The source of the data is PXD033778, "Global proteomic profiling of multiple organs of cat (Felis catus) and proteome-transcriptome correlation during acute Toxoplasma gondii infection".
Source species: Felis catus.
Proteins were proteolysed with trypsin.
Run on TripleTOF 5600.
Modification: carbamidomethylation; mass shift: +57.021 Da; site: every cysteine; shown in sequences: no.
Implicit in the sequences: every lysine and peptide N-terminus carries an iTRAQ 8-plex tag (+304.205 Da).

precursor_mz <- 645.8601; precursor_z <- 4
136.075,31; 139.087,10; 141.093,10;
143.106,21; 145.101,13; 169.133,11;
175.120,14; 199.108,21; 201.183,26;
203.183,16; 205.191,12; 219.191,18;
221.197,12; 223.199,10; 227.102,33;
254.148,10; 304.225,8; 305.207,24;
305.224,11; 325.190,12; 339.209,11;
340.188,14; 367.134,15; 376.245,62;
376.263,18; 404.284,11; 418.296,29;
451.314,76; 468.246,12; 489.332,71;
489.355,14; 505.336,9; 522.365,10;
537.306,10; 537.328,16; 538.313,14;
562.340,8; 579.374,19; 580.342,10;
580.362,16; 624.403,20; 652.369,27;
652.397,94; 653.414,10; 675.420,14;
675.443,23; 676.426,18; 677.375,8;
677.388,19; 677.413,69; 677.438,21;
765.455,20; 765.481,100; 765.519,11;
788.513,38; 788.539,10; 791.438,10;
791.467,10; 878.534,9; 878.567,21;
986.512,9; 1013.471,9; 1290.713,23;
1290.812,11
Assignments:
  136.075 imm. Y
  199.108 int TP
  227.102 int PE
  339.209 y3 2+
  340.188 int PEL
  376.245 b1
  451.314 y1
  468.246 int PELQ
  489.332 b2
  562.340 y2-H2O
  580.362 y2
  624.403 a3
  652.397 b3
  677.413 y3
  765.481 b4
  791.467 y4
  878.567 b5
Candidate: ALYLIATNGTPELQNPEK, probability 99%
Calculated monoisotopic mass: 2579.4420 Da
Precursor error: -11.9 ppm
Matched intensity: 49%
Bonds covered: 9 of 17
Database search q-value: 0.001